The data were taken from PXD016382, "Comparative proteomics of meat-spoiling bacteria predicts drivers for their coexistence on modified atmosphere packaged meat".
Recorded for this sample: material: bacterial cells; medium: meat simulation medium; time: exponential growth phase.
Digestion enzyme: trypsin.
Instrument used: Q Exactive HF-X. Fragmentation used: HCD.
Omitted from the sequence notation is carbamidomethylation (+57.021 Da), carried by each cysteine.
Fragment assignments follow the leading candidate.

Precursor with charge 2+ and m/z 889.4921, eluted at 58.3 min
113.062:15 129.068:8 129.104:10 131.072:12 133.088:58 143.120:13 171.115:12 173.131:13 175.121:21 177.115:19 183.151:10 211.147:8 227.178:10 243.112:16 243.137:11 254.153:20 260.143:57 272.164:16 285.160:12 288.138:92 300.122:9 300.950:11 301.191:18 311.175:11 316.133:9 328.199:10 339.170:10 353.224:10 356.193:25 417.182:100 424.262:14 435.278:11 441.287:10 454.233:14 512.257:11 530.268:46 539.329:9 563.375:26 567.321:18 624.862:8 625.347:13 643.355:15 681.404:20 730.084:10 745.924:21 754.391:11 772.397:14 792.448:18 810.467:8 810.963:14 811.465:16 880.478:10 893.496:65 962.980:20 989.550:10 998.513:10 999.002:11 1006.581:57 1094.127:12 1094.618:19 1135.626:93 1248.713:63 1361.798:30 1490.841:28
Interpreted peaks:
* 175.121 = y1
* 435.278 = y3
* 563.375 = y4
* 792.448 = y6
* 893.496 = y7
* 1006.581 = y8
* 1135.626 = y9
* 1248.713 = y10
* 624.862 = y10++
* 1361.798 = y11
* 681.404 = y11++
* 1490.841 = y12
* 745.924 = y12++
* 288.138 = b2
* 417.182 = b3
* 530.268 = b4
* 643.355 = b5
* 772.397 = b6
* 989.550 = y8-NH3
* 512.257 = b4-H2O
* 625.347 = b5-H2O
* 754.391 = b6-H2O
* 260.143 = a2
* 880.478 = precursor-H2O++
* 227.178 = int. LL
* 243.137 = int. EL
* 316.133 = int. WE
Top candidate: TWELLEITNDKFIR (0.99)
PTMs: none
Calculated mass: 1776.9410 Da
Share of listed intensity explained: 62%
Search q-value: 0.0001
Protein match: Methionine--tRNA ligase (metG, A0AAW8R6U2)
Position in protein: 83-96
Measured neutral mass: 1776.970 Da